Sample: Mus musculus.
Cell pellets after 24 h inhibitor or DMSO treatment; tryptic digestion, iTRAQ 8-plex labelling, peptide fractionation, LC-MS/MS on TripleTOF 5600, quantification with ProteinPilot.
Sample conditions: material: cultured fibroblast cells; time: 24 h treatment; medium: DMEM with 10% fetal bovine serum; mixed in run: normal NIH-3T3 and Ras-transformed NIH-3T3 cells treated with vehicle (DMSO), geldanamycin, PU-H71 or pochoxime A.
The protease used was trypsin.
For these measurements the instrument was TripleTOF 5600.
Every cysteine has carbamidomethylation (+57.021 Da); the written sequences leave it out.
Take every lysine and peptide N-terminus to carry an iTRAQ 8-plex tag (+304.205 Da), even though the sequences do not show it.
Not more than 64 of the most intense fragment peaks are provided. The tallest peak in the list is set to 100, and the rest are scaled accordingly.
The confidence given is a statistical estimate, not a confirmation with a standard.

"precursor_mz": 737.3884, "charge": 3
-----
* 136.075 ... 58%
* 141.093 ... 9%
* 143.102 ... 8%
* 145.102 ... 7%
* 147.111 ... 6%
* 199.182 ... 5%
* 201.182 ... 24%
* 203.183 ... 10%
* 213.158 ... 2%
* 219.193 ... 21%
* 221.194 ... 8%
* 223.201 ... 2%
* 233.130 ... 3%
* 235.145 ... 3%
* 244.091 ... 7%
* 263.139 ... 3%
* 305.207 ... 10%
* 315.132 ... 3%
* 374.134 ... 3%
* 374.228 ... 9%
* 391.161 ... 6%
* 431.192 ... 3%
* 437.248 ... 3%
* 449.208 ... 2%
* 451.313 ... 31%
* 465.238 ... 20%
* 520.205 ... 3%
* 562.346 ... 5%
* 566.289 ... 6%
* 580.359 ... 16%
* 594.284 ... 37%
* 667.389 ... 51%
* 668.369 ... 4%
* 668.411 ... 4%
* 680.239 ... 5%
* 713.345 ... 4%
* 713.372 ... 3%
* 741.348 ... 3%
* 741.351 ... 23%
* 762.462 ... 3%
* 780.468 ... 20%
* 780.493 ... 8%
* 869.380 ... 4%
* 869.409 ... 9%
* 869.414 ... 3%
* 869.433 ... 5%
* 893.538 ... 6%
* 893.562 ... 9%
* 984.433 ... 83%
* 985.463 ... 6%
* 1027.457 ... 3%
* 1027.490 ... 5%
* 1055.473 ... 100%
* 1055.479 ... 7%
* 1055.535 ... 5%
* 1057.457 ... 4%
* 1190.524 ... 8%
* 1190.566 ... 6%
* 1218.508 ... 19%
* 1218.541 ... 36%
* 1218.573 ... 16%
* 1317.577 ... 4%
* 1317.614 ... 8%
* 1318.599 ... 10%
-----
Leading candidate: CEFQDAYVLLSEK
Match probability: 99%
Not ruled out: none in contention
Modified residues: only the fixed ones | Chemical formula: C85[13C]14H156N22[15N]2O30S | Share of listed intensity explained: 55% | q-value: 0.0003 | Organism: Mus musculus
Peak assignments:
-----
* 136.075 ... 58% (imm. Y)
* 141.093 ... 9% (none)
* 143.102 ... 8% (none)
* 145.102 ... 7% (none)
* 147.111 ... 6% (none)
* 199.182 ... 5% (none)
* 201.182 ... 24% (none)
* 203.183 ... 10% (none)
* 213.158 ... 2% (int(VL))
* 219.193 ... 21% (none)
* 221.194 ... 8% (none)
* 223.201 ... 2% (none)
* 233.130 ... 3% (none)
* 235.145 ... 3% (int(YV-CO))
* 244.091 ... 7% (int(QD))
* 263.139 ... 3% (int(YV))
* 305.207 ... 10% (none)
* 315.132 ... 3% (none)
* 374.134 ... 3% (none)
* 374.228 ... 9% (none)
* 391.161 ... 6% (int(FQD))
* 431.192 ... 3% (none)
* 437.248 ... 3% (a1)
* 449.208 ... 2% (none)
* 451.313 ... 31% (y1)
* 465.238 ... 20% (b1)
* 520.205 ... 3% (int(EFQD))
* 562.346 ... 5% (y2-H2O)
* 566.289 ... 6% (a2)
* 580.359 ... 16% (y2)
* 594.284 ... 37% (b2)
* 667.389 ... 51% (y3)
* 668.369 ... 4% (none)
* 668.411 ... 4% (none)
* 680.239 ... 5% (none)
* 713.345 ... 4% (none)
* 713.372 ... 3% (a3)
* 741.348 ... 3% (none)
* 741.351 ... 23% (b3)
* 762.462 ... 3% (y4-H2O)
* 780.468 ... 20% (y4)
* 780.493 ... 8% (none)
* 869.380 ... 4% (none)
* 869.409 ... 9% (none)
* 869.414 ... 3% (b4)
* 869.433 ... 5% (none)
* 893.538 ... 6% (none)
* 893.562 ... 9% (y5)
* 984.433 ... 83% (b5)
* 985.463 ... 6% (none)
* 1027.457 ... 3% (none)
* 1027.490 ... 5% (none)
* 1055.473 ... 100% (none)
* 1055.479 ... 7% (b6)
* 1055.535 ... 5% (none)
* 1057.457 ... 4% (none)
* 1190.524 ... 8% (none)
* 1190.566 ... 6% (none)
* 1218.508 ... 19% (none)
* 1218.541 ... 36% (b7)
* 1218.573 ... 16% (none)
* 1317.577 ... 4% (none)
* 1317.614 ... 8% (b8)
* 1318.599 ... 10% (none)
-----